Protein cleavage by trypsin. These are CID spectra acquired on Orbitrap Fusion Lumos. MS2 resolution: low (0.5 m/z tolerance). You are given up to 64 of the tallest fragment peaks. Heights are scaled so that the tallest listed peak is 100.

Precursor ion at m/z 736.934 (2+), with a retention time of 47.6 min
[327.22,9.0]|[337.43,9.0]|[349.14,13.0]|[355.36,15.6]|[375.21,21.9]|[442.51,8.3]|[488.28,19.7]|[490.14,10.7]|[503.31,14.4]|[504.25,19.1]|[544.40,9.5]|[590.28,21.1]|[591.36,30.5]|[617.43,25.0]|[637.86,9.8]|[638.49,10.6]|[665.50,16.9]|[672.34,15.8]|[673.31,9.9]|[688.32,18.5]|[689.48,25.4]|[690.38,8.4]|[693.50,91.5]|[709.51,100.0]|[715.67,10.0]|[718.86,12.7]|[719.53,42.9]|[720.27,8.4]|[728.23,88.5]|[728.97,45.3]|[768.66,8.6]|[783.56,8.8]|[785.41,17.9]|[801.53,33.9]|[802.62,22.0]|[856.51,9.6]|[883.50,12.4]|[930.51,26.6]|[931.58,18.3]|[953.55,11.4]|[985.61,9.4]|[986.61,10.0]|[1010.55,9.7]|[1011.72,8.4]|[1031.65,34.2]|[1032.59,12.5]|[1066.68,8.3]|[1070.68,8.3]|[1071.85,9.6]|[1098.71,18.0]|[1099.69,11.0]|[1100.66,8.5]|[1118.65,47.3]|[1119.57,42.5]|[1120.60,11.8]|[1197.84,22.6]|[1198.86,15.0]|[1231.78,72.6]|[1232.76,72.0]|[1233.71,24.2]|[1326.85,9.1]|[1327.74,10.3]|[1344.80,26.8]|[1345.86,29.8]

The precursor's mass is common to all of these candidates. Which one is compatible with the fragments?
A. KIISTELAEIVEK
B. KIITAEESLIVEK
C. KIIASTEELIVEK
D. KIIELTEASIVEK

Answer: A (KIISTELAEIVEK).

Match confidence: 99%
Matched peaks:
327.22 a3
337.43 b3-H2O
355.36 b3
375.21 y3
442.51 b4
488.28 y4
617.43 y5
672.34 b6
688.32 y6
728.23 precursor-H2O²⁺
785.41 b7
801.53 y7
802.62 y7 isotope
856.51 b8
930.51 y8
931.58 y8 isotope
985.61 b9
1031.65 y9
1032.59 y9 isotope
1098.71 b10
1099.69 b10 isotope
1118.65 y10
1119.57 y10 isotope
1197.84 b11
1198.86 b11 isotope
1231.78 y11
1326.85 b12
1327.74 y12-NH3
1344.80 y12